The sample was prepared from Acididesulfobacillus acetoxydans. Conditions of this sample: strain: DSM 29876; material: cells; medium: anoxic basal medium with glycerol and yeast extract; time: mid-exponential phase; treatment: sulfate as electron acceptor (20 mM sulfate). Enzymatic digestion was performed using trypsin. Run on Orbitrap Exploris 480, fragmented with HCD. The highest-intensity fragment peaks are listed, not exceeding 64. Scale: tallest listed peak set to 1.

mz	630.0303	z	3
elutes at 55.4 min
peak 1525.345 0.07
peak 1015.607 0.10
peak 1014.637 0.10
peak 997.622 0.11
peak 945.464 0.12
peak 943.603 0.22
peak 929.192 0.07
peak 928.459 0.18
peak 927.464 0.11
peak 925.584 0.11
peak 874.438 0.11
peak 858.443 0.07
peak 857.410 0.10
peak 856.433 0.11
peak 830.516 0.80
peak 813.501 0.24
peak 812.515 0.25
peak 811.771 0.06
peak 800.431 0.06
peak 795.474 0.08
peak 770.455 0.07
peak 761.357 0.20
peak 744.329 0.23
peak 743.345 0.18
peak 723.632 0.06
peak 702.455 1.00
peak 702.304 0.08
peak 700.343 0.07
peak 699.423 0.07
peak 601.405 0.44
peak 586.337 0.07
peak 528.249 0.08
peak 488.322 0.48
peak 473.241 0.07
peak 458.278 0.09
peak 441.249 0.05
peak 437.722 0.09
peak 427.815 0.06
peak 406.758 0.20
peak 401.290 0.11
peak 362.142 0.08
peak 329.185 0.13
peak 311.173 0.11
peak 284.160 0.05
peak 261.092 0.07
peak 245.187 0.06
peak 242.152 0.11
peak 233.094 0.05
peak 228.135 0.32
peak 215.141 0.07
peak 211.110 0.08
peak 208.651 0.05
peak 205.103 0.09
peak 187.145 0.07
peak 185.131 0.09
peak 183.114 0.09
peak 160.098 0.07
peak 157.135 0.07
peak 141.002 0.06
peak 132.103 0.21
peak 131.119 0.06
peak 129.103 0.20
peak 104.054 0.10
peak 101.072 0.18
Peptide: LNTATMELALQTLSRIL, confident, 99%
Formula: C82H146N22O26S
Precursor mass error: +10.1 ppm
Backbone bonds with an ion: 12 of 16
From protein: Phosphate propanoyltransferase (DEACI_0805, A0A8S0XCS4)
Location: 397-413
Species: Acididesulfobacillus acetoxydans
Residues the ladder does not order: L1-N2, A4-E7
Ions assigned: y1+ (132.10); y2+ (245.19); y3+ (401.29); y4+ (488.32); y5+ (601.41); y6+ (702.46); y7+ (830.52); y8+ (943.60); y9+ (1014.64); b2+ (228.14); b3+ (329.19); b7+ (761.36); b8+ (874.44); y7-H2O++ (406.76); y8-H2O+ (925.58); b2-NH3+ (211.11); b3-H2O+ (311.17); b7-H2O+ (743.35); b7-NH3+ (744.33); b8-H2O+ (856.43); b8-NH3+ (857.41); b9-H2O+ (927.46); b9-NH3+ (928.46); int LA-CO (157.14); int LA (185.13); int TL-CO (187.15); int TL (215.14); int LQ (242.15); int ME (261.09); int TME (362.14); int TLSR (458.28); immonium Q (101.07); immonium M (104.05)